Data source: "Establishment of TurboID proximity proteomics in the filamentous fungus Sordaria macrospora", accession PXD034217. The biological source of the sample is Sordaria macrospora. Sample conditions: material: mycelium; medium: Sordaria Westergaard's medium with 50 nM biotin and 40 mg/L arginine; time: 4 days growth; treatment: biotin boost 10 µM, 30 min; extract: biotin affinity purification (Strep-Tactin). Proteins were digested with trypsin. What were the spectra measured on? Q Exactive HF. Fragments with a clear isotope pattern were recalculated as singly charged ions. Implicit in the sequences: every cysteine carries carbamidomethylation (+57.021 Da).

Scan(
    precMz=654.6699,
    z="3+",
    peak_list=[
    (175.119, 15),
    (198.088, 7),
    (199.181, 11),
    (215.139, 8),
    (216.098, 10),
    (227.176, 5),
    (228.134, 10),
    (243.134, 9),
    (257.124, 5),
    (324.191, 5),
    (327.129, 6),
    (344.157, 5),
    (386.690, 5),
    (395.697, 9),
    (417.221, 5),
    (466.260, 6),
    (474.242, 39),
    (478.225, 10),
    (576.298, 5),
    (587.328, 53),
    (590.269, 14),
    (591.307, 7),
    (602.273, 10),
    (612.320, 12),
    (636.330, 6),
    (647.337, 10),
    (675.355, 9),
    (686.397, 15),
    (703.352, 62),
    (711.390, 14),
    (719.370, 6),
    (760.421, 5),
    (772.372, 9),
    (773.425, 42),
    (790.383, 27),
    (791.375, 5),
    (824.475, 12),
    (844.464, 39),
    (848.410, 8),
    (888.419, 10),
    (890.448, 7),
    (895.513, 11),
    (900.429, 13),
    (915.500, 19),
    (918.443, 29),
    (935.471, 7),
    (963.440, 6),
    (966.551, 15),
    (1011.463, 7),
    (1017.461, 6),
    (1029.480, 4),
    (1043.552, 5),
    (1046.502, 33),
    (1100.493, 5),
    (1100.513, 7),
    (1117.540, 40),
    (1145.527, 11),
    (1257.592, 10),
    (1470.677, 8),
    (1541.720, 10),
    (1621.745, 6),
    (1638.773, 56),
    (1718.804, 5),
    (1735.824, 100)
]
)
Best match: ILPPALQEHDEQISSER
Estimated confidence: high
PTMs: none | Formula: C84H136N24O30 | Calculated mass: 1960.9854 Da | Mass error: +1.2 ppm | Bonds covered: 11 of 16 | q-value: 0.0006 | From protein: UBA domain-containing protein (SMACR_07551, A0A8S8ZZB0) | Residues: 280-296 | Measured neutral mass: 1960.988 Da | Residues whose order the peaks leave open: L6-E8, S14-E16
Explained peaks:
y1+ +R	175.119
y4+ +SSE	478.225
y5+ +I	591.307
y6+ +Q	719.370
y7+ +E	848.410
y8+ +D	963.440
y9+ +H	1100.493
y12+ +LQE	1470.677
y13+ +A	1541.720
y14+ +P	1638.773
y15+ +P	1735.824
b2+ +IL	227.176
y14-NH3+	1621.745
y15-NH3+	1718.804
a2+	199.181